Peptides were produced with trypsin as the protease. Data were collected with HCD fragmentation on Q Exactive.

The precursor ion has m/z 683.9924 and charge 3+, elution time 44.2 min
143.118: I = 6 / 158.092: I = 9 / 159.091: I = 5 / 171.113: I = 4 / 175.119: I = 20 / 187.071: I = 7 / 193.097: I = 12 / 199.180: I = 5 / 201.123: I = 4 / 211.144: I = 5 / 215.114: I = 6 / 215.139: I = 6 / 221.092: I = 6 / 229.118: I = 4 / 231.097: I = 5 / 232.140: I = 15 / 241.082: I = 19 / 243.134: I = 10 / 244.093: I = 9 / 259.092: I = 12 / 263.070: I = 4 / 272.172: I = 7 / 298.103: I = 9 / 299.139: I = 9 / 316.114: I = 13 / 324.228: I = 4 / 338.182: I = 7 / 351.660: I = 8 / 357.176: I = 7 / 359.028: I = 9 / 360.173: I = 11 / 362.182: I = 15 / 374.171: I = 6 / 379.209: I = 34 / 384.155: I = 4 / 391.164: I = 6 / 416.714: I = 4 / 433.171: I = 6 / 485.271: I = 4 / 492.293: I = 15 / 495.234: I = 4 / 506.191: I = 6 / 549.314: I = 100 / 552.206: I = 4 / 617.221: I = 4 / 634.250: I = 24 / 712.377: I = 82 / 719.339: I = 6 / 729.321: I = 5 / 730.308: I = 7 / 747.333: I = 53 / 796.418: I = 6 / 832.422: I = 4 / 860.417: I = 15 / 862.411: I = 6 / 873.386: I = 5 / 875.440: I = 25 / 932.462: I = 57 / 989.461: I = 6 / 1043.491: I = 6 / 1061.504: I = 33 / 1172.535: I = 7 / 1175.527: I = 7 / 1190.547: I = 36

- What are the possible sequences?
  1. M(ox)DKDQLIEEGYYGIFGR [99%]

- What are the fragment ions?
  [(143.118, "int. GI-CO"), (158.092, "y_1-NH3"), (171.113, "int. GI"), (175.119, "y_1"), (187.071, "int. EG"), (193.097, "int. GY-CO"), (215.114, "y_2-NH3"), (215.139, "int. IE-CO"), (221.092, "int. GY"), (231.097, "int. EE-CO"), (232.140, "y_2"), (241.082, "int. EE-H2O"), (243.134, "int. IE"), (244.093, "int. DQ"), (259.092, "int. EE"), (263.070, "b_2"), (298.103, "int. EEG-H2O"), (316.114, "int. EEG"), (357.176, "int. DQL"), (362.182, "y_3-NH3"), (374.171, "b_6++"), (379.209, "y_3"), (384.155, "int. GYY"), (391.164, "b_3"), (485.271, "int. KDQL"), (492.293, "y_4"), (495.234, "b_8++"), (506.191, "b_4"), (549.314, "y_5"), (617.221, "b_5-NH3"), (634.250, "b_5"), (712.377, "y_6"), (719.339, "a_6"), (729.321, "b_6-H2O"), (730.308, "b_6-NH3"), (747.333, "b_6"), (796.418, "b_7-CH4SO"), (832.422, "a_7"), (860.417, "b_7"), (875.440, "y_7"), (932.462, "y_8"), (989.461, "b_8"), (1043.491, "y_9-H2O"), (1061.504, "y_9"), (1172.535, "y_10-H2O"), (1175.527, "b_10"), (1190.547, "y_10")]